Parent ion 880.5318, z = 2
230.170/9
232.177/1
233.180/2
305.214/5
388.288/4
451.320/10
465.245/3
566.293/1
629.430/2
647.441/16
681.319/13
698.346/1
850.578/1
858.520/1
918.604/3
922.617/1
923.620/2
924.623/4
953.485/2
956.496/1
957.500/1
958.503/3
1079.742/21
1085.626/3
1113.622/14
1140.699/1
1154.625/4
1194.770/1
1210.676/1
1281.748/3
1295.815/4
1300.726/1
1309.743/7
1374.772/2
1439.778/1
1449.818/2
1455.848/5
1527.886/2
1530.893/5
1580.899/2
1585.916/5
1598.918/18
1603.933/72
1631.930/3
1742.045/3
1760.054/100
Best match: [TMTpro]-C[Carbamidomethyl]TDK[TMTpro]PVK[TMTpro] (prob. 0.99)
Modifications: a TMTpro tag on the N-terminus, carbamidomethylation on C1, a TMTpro tag on K4 and a TMTpro tag on K7
Calculated monoisotopic mass: 1759.0484 Da
Precursor error: +0.4 ppm
Share of listed intensity explained: 56%
Cleavages seen: 6 of 6
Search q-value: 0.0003
From protein: Titin (TTN, A0A9F5I8Y1)
Species: Python bivittatus
Ion assignments:
305.214 → whole tag
451.320 → y1
465.245 → b1
566.293 → b2
629.430 → y3-H2O
647.441 → y3
681.319 → b3
1079.742 → y4
1085.626 → a4
1113.622 → b4
1194.770 → y5
1210.676 → b5
1281.748 → a6
1295.815 → y6
1309.743 → b6
1760.054 → precursor

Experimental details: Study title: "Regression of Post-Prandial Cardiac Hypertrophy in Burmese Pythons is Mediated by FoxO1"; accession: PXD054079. The specimen is from Python bivittatus. Proteolysis: trypsin. These spectra were measured on Q Exactive HF-X. The peak lists were processed by MaxQuant, which moves fragments of known charge to their 1+ m/z.